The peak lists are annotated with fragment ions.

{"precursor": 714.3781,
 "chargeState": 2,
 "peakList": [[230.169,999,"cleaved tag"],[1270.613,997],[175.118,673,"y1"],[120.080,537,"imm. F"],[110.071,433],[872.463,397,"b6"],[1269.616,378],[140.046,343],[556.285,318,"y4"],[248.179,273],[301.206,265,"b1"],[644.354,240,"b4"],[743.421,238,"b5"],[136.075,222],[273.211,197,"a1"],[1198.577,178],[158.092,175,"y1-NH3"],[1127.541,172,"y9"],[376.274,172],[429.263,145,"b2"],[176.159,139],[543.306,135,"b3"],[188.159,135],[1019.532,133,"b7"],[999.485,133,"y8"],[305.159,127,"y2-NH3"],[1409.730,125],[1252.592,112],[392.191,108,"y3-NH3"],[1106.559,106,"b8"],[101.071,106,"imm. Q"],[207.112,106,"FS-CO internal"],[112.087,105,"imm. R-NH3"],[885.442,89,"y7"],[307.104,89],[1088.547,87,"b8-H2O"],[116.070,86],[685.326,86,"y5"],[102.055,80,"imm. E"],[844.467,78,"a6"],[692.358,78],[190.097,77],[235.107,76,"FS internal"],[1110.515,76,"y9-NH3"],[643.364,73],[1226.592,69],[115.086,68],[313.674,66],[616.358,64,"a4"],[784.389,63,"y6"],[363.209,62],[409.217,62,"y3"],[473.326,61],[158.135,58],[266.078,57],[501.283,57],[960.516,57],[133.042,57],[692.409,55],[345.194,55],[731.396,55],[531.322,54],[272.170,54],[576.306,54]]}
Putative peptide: (tmt)-AQNTVEFSFR
Confidence in the match: 0.99
Modified residues: a TMT 6/10/11-plex tag on the N-terminus | Calculated mass: 1426.7408 Da | Precursor error: +0.6 ppm | Intensity explained: 56% | Source protein: Laminin G domain-containing protein (NEMVEDRAFT_v1g233459, A7SQB3) | Protein's organism: Nematostella vectensis | Precursor neutral mass: 1426.742 Da | Order not fixed by the main ion series: none

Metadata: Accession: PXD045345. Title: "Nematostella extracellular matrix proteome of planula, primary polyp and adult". The sample was prepared from Nematostella vectensis. Recorded for this sample: material: decellularized mesoglea (extracellular matrix). The digestion used trypsin. Run on Q Exactive.